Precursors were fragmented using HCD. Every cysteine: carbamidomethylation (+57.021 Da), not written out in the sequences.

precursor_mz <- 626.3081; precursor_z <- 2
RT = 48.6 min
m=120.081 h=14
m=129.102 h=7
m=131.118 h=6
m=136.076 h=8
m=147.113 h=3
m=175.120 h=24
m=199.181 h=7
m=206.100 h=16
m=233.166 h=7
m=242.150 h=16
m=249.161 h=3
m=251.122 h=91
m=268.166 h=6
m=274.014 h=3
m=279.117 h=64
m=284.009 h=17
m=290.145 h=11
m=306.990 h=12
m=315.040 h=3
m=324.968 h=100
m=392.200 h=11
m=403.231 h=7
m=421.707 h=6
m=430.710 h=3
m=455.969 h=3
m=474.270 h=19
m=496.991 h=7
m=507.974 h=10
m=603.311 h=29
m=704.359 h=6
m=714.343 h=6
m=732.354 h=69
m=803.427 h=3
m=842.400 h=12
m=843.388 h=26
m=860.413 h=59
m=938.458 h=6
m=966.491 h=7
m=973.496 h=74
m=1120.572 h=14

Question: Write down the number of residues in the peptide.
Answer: Its length is 10 residues.

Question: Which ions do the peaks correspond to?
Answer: 175.12 y1, 290.15 y2, 403.23 y3, 474.27 y4, 603.31 y5, 732.35 y6, 860.41 y7, 430.71 y7++, 973.50 y8, 1120.57 y9, 279.12 b2, 392.20 b3, 714.34 y6-H2O, 842.40 y7-H2O, 843.39 y7-NH3, 421.71 y7-H2O++, 251.12 a2, 242.15 int(LQ), 120.08 immonium F

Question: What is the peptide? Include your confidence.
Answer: {"MFLQEEAIDR": "99%"}